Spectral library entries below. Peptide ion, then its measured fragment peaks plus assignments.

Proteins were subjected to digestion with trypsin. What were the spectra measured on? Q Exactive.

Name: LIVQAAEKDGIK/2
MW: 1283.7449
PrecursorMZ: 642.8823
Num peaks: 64
101.071 7 immonium Q
102.056 3 immonium E
117.103 12
120.081 3
129.103 21 y1-H2O
130.087 12 y1-NH3
133.043 3
143.118 2
147.113 17 y1
155.082 2
175.119 2
185.165 6
199.054 2
199.181 100 a2
200.103 4 internal QA
201.088 2 internal AE
211.108 6
226.119 3
227.176 68 b2
228.135 20 internal VQ
240.135 7 internal EK-H2O
244.128 3 internal KD
258.145 4 internal EK
262.086 3
290.082 3
299.172 12 internal VQA
317.220 15 y3
326.245 5 b3
329.182 2 internal AEK
341.219 2 internal IVQ
347.103 4
370.208 2 internal VQAA
382.174 2
414.235 5 y4-H2O
432.246 13 y4
444.215 4
480.261 2 y9^2
515.245 6
542.332 2 y5-H2O
560.341 20 y5
572.271 3
614.317 4
626.283 5
657.355 2
683.309 2
685.352 5
689.389 10 y6
692.310 5
742.375 7
760.421 24 y7
791.385 3
796.390 2
799.400 2
813.420 2
831.459 54 y8
912.477 7
924.487 2
941.499 25 y9-H2O
942.490 41 y9-NH3
959.515 15 y9
995.469 7
1023.545 5
1040.581 2 y10-H2O
1058.588 40 y10
Probability: 99%